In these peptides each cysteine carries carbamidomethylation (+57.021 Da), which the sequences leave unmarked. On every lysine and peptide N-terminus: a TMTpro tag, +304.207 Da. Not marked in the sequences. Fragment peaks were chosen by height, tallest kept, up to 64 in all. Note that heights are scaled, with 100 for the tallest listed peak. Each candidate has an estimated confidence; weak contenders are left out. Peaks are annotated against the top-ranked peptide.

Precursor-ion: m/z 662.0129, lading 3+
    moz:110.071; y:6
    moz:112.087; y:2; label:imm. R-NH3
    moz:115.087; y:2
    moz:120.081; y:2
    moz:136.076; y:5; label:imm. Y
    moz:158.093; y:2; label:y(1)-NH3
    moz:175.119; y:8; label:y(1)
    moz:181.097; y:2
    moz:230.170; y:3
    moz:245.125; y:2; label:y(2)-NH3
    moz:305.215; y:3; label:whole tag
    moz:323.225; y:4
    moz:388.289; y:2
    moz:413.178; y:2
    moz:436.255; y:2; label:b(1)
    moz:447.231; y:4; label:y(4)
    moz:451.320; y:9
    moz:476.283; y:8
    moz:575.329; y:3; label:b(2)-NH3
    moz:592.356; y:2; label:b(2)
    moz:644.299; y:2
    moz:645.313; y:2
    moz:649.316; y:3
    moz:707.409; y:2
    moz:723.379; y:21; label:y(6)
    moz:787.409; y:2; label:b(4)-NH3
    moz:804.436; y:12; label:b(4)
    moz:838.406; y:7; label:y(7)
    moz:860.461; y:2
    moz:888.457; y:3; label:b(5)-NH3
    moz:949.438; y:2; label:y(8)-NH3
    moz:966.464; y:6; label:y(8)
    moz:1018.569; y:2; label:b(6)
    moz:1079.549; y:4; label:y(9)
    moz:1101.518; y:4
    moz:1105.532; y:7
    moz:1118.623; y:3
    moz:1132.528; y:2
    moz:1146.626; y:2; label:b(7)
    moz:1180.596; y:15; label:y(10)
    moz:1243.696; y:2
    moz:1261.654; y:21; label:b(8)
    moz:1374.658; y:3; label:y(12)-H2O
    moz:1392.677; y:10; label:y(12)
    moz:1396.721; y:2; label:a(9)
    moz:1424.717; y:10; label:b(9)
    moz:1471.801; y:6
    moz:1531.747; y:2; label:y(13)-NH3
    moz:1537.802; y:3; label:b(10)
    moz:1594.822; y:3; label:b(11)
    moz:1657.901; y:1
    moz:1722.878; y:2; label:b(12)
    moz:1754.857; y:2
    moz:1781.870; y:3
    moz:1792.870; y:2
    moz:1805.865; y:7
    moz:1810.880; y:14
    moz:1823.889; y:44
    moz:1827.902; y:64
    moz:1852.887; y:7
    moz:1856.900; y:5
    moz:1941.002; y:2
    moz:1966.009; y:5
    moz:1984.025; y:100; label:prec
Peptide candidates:
1) MRPDTLQDYIGQSR (prob. 99%)
Modifications: only the fixed ones
Formula: C78[13C]7H139N23[15N]2O27S
Calculated monoisotopic mass: 1983.0168 Da
Precursor error: +0.0 ppm
Share of listed intensity explained: 54%
Cleavages seen: 12 of 13
Protein's organism: Rattus norvegicus
Observed mass: 1983.017 Da
Order not shown by the fragments: P3-D4

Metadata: The sample analysed here came from Rattus norvegicus. Sample conditions: material: hippocampus; time: young adult (8 weeks old at start); tmt mix: ethanol gavage and water gavage rats; fraction: 4. Digestion: trypsin. Instrument: Q Exactive HF.